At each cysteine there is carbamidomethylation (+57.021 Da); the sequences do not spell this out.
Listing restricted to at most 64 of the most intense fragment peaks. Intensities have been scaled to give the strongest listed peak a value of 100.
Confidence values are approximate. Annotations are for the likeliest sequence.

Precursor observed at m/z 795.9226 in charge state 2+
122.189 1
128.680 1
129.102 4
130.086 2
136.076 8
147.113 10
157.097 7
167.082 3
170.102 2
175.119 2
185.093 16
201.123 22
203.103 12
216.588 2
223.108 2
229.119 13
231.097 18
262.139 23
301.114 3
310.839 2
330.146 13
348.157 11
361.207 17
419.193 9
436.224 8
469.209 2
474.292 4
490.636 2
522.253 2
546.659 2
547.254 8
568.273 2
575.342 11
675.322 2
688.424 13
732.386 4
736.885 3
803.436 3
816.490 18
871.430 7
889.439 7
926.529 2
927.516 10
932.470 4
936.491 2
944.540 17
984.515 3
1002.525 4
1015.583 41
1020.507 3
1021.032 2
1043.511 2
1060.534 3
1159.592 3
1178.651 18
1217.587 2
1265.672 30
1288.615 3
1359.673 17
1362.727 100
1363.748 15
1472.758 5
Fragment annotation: y1-H2O 129.102 | y1-NH3 130.086 | imm Y 136.076 | y1 147.113 | internal-PS-CO 157.097 | internal-PS-H2O 167.082 | internal-PS 185.093 | a2 201.123 | b2 229.119 | y2 262.139 | internal-PSY-H2O 330.146 | internal-PSY 348.157 | y3 361.207 | internal-PSYA 419.193 | y4 474.292 | internal-PSYAQ 547.254 | y5 575.342 | y6 688.424 | y7 816.490 | y8-H2O 926.529 | y8-NH3 927.516 | y8 944.540 | y9 1015.583 | y10 1178.651 | y11 1265.672 | y12 1362.727
Assignment: VEPSYAQQLTIVDK
Estimated confidence: almost certain
Mods: none
Elemental formula: C71H115N17O24
Theoretical neutral mass: 1589.8301 Da
Error: +0.4 ppm
Explained intensity: 73%
Bond coverage: 12 of 13
Organism: Trichoplusia ni

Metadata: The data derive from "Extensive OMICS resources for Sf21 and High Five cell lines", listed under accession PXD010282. Species in the dataset: Spodoptera frugiperda and Trichoplusia ni. Experimental condition: strain: High Five; material: cells; extract: tryptic peptides, high pH reversed-phase prefractionated; method: MaxQuant Andromeda peak list, HCD FTMS. The sample was digested using trypsin. Processing: isotope clusters collapsed and converted to charge 1; other peaks left as measured.